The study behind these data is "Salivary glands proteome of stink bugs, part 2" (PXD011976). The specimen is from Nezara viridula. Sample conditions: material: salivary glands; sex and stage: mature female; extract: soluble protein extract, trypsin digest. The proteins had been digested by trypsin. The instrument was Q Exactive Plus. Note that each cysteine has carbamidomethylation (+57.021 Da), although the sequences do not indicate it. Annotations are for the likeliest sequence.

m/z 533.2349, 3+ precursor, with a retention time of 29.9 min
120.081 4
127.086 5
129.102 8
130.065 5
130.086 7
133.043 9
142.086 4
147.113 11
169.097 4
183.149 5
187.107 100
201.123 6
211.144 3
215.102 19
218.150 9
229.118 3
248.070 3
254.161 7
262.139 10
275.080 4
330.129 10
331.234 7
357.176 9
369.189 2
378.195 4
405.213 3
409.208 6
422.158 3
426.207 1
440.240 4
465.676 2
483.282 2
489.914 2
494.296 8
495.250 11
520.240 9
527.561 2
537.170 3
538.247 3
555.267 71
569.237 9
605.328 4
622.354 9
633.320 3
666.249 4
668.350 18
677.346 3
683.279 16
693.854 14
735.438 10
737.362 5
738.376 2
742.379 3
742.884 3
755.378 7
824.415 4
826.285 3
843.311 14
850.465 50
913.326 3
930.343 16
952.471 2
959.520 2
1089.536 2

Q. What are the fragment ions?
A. 120.081: imm(F); 129.102: y1-H2O; 130.086: y1-NH3; 133.043: imm(C(cam)); 147.113: y1; 254.161: b2; 262.139: y2; 369.189: b6-H2O(2+); 378.195: b6(2+); 409.208: y3; 422.158: y6(2+); 440.240: b3; 465.676: y7(2+); 527.561: p-NH3(3+); 555.267: b4; 569.237: y4; 666.249: y5-NH3; 668.350: b5; 683.279: y5; 755.378: b6; 826.285: y6-NH3; 843.311: y6; 930.343: y7

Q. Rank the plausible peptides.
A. RPWDISCNCFDK (confidence 0.99)
Probable second peptide in the scan: IPPSIHQFSQSLDK (3+), giving 211.144: b2; 677.346: y6; 824.415: y7; 952.471: y8; 1089.536: y9